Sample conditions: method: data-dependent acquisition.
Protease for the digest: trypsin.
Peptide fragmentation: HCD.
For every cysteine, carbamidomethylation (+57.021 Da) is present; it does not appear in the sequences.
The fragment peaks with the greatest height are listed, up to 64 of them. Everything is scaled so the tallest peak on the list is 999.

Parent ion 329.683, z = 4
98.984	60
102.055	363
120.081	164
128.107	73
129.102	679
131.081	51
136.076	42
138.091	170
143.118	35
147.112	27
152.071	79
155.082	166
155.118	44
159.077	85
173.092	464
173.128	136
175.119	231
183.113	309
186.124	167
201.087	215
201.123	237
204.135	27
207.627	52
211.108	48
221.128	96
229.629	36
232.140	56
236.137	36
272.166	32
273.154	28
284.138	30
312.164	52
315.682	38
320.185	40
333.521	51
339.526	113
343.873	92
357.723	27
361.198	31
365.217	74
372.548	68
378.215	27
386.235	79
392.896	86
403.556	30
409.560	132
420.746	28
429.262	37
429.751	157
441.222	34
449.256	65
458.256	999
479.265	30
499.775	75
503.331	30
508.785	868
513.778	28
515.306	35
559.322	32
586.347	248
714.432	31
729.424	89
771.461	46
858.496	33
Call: AEVTGSGKKPWR (99%)
Modified residues: none
Formula: C58H94N18O17
Calculated monoisotopic mass: 1314.7044 Da
Bond coverage: 9 of 11
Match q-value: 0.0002
Neutral mass: 1314.703 Da
Order not fixed by the main ion series: A1-E2, T4-G5
Peak annotations: 175.12 [y1], 361.20 [y2], 229.63 [y3++], 586.35 [y4], 357.72 [y5++], 771.46 [y6], 386.24 [y6++], 858.50 [y7], 429.75 [y7++], 508.79 [y9++], 339.53 [y9+++], 372.55 [y10+++], 201.09 [b2], 441.22 [y3-NH3], 420.75 [y7-H2O++], 449.26 [y8-H2O++], 499.78 [y9-H2O++], 173.09 [a2], 131.08 [internal-TG-CO], 159.08 [internal-TG], 173.13 [internal-VT-CO], 183.11 [internal-VT-H2O], 186.12 [internal-GK], 201.12 [internal-VT], 273.15 [internal-SGK], 284.14 [internal-PW], 102.06 [E immonium]